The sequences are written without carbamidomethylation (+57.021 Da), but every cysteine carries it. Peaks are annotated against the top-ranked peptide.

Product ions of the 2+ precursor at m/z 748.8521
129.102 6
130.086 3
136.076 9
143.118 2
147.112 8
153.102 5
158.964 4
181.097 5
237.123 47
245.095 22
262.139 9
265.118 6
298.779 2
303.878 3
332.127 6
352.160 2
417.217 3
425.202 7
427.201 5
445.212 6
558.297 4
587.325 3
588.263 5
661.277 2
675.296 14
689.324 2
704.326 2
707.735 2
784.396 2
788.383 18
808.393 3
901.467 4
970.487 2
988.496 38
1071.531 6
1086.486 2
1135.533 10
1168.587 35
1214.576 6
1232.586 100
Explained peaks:
y1 +K 147.112
y2 +D 262.139
y3 +Y 425.202
y4 +Y 588.263
y5 +S 675.296
y6 +I 788.383
y7 +I 901.467
y8 +S 988.496
y9 +M[+15.9949] 1135.533
y10 +P 1232.586
b2 +TY 265.118
y1-H2O 129.102
y1-NH3 130.086
y8-H2O 970.487
y9-CH4SO 1071.531
y10-CH4SO 1168.587
y10-H2O 1214.576
y11-H2O²⁺ 689.324
a2 237.123
internal-PM[+15.9949] 245.095
internal-PM[+15.9949]S 332.127
internal-PM[+15.9949]SI 445.212
internal-PM[+15.9949]SII 558.297
immonium Y 136.076
Peptide call: TYPM[+15.9949]SIISYYDK
Assignment confidence: 0.99
Formula: C69H101N13O22S
Precursor error: -0.6 ppm
Explained intensity: 89%
Backbone bonds with an ion: 10 of 11
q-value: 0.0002
From protein: Peptidase (NVIE_000010, A0A060HLW8)
Position in protein: 204-215
Species: Nitrososphaera viennensis

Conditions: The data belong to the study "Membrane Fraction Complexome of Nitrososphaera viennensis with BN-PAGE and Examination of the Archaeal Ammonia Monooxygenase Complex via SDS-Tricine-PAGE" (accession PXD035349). The sample was prepared from Nitrososphaera viennensis EN76. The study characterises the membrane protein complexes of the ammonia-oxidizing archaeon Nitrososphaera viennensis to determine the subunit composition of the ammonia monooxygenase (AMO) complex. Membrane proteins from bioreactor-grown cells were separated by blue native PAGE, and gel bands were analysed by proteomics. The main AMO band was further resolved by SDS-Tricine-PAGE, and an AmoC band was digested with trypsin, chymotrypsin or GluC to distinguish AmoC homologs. Conditions of this sample: strain: EN76; material: membrane fraction; medium: freshwater medium with ammonium chloride and pyruvate; setting: continuous bioreactor culture; extract: n-dodecyl-beta-D-maltoside solubilised membrane proteins, gel bands. Cleaved with trypsin. Note that the instrument was Q Exactive HF. Processing: isotope clusters collapsed and converted to charge 1; other peaks left as measured.